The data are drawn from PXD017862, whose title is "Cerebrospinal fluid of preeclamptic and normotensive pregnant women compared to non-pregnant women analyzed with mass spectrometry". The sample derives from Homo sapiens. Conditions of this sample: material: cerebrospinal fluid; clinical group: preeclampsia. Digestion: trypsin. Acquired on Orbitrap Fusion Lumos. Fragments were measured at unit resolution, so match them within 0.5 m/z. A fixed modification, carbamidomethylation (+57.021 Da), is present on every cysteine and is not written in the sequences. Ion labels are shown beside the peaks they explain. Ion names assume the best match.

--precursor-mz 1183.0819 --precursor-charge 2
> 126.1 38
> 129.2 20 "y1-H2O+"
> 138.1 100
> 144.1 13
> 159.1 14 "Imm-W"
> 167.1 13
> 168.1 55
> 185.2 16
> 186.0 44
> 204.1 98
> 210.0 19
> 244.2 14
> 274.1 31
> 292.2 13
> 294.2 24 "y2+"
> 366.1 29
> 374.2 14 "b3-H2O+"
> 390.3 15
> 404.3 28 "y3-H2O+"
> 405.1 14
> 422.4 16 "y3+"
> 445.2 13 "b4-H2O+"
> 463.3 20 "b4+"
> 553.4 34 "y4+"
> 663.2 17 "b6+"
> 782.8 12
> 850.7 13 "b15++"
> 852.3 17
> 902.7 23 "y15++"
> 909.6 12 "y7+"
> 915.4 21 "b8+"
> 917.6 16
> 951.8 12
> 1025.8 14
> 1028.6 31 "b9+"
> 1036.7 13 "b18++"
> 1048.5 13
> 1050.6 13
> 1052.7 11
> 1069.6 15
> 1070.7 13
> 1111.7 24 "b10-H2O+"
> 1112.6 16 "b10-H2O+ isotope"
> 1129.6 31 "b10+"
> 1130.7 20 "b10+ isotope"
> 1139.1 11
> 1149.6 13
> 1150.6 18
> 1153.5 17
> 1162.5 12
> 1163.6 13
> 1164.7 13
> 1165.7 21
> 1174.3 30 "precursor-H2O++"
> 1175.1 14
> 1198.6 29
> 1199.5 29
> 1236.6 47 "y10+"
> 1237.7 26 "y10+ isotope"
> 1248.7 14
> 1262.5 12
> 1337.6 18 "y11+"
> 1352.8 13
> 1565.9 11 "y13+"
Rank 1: EVYAVTHDLTPTEGWIMQFK
Chance of being right: 99%
Not ruled out: none
PTMs: none; Calculated mass: 2364.1460 Da; Bond coverage: 12 of 19; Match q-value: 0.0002; Source protein: Reelin (RELN, P78509); Organism: Homo sapiens; Observed mass: 2364.149 Da; Order not shown by the fragments: E1-A4, P11-E13, G14-W15, F19-K20